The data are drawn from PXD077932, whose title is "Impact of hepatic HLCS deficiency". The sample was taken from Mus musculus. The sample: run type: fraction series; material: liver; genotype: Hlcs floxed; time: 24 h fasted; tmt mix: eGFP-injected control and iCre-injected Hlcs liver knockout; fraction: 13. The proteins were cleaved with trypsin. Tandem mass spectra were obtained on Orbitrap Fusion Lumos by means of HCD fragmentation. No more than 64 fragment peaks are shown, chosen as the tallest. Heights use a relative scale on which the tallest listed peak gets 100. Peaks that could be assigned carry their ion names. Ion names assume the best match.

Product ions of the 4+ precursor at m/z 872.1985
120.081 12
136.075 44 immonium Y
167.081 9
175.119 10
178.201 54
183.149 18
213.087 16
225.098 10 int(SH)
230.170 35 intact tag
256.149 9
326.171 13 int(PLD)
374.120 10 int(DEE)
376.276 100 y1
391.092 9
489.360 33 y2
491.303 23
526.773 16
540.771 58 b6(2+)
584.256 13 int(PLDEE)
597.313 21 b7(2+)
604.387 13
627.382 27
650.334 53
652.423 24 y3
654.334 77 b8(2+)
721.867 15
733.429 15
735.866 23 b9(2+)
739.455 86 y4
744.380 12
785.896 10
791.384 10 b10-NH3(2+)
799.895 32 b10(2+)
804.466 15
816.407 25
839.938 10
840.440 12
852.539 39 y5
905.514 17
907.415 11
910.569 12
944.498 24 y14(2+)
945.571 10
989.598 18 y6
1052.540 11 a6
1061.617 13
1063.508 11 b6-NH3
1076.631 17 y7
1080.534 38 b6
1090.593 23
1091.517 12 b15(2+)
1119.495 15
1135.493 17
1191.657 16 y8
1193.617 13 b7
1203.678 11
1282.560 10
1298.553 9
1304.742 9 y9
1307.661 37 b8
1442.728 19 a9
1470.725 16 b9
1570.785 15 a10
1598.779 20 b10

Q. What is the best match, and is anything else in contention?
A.
1. (tmt)-RIEC(cam)YEINYQPLDEELDSHLSYIK(tmt) - near certain

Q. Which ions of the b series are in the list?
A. b6, b7, b8, b9, b10 and b15.

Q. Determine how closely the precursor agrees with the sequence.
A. Taking 872.1970 as the calculated m/z, the error equals +1.7 ppm.